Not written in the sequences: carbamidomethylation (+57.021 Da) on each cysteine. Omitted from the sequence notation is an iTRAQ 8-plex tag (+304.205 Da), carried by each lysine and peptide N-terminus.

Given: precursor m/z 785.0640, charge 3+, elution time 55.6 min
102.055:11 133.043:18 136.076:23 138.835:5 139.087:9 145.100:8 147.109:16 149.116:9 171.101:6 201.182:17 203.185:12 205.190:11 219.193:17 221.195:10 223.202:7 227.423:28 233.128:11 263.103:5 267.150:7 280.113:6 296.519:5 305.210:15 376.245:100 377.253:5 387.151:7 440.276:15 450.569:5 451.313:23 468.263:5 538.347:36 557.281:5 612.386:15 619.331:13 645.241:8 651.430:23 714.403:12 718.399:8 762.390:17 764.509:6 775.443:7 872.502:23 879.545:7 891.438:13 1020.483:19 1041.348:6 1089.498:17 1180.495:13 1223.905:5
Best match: APSSDEECFFDLLSK
Estimated probability: 0.99
Modified residues: only the fixed ones
Theoretical neutral mass: 2352.1769 Da
Precursor error: -2.9 ppm
Matched intensity: 49%
Bond coverage: 10 of 14
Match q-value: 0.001
Stretches of unproven order: P2-D5
Matched peaks: y1 451.313 | y2 538.347 | y3 651.430 | y4 764.509 | y5 879.545 | y5++ 440.276 | b1 376.245 | b5 762.390 | b6 891.438 | b7 1020.483 | b8 1180.495 | internal FD 263.103 | internal PSSD 387.151 | E immonium 102.055 | C(cam) immonium 133.043 | cleaved tag 305.210

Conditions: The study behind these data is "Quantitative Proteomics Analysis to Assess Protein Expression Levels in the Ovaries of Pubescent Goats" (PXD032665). Organism of origin: Capra hircus. Sample conditions: strain: Anhui white goat; material: ovary; itraq mix: prepubertal and pubertal ovaries. The proteins underwent trypsin digestion. Instrument for these spectra: Q Exactive HF.